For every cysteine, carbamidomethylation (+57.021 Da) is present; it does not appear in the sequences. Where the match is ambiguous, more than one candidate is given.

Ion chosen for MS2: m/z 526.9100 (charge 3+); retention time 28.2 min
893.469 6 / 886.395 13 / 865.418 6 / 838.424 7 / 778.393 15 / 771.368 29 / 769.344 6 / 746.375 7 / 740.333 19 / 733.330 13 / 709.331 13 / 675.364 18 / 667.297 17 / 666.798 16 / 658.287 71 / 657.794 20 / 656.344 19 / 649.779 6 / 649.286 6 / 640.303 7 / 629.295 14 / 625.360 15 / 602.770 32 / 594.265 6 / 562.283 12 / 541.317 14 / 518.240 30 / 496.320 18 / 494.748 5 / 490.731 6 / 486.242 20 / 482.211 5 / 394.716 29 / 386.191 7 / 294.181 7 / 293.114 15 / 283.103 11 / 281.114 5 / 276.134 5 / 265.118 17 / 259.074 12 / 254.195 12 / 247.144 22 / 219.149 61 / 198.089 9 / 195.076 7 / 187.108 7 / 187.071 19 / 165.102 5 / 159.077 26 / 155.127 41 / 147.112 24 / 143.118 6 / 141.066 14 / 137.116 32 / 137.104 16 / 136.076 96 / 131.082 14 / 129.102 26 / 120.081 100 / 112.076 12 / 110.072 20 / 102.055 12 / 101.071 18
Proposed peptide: VFQGNFDN[Deamidated]DTHRK
Probability: 90%
Next best: none in contention
Mods: deamidation on N8 | Mass error: -8.9 ppm | Explained intensity: 45% | Backbone bonds with an ion: 8 of 12 | Source protein: EGF-like repeat and discoidin I-like domain-containing protein 3 (EDIL3, O43854) | Location: 432-444 | Observed mass: 1577.708 Da | Stretches of unproven order: G4-F6, T10-R12
Labelled peaks: 120.081 -> Imm-F, 658.287 -> y11-NH3++, 219.149 -> a2+, 602.770 -> y10++, 771.368 -> y6+, 129.102 -> y1-H2O+, 147.112 -> y1+, 247.144 -> b2+, 110.072 -> Imm-H, 657.794 -> y11-H2O++, 656.344 -> y5+, 740.333 -> y12++, 101.071 -> Imm-Q, 667.297 -> y11++ isotope, 666.798 -> y11++, 541.317 -> y4+, 886.395 -> y7+, 386.191 -> y6++, 594.265 -> y10-NH3++

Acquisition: Sampled organism(s): Homo sapiens. The digesting enzyme was trypsin. Ions fragmented via HCD.